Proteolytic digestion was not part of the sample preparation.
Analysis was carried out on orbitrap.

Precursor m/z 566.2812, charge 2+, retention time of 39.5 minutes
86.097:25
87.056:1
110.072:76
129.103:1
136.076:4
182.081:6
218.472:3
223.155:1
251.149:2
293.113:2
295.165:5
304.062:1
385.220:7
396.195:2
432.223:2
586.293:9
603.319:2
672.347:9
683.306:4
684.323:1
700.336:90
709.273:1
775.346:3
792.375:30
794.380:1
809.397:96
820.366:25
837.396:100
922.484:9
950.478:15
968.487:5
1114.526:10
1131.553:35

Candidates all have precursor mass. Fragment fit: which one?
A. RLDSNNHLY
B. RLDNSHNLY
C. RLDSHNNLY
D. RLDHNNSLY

Select A (RLDSNNHLY).

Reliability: confident
Assignments:
182.081 y1
295.165 y2
432.223 y3
385.220 b3
586.293 b5
700.336 b6
837.396 b7
950.478 b8
683.306 b6-NH3
820.366 b7-NH3
809.397 a7
922.484 a8
1131.553 precursor
223.155 internal HL-CO
251.149 internal HL
86.097 imm(L/I)
87.056 imm(N)
110.072 imm(H)
136.076 imm(Y)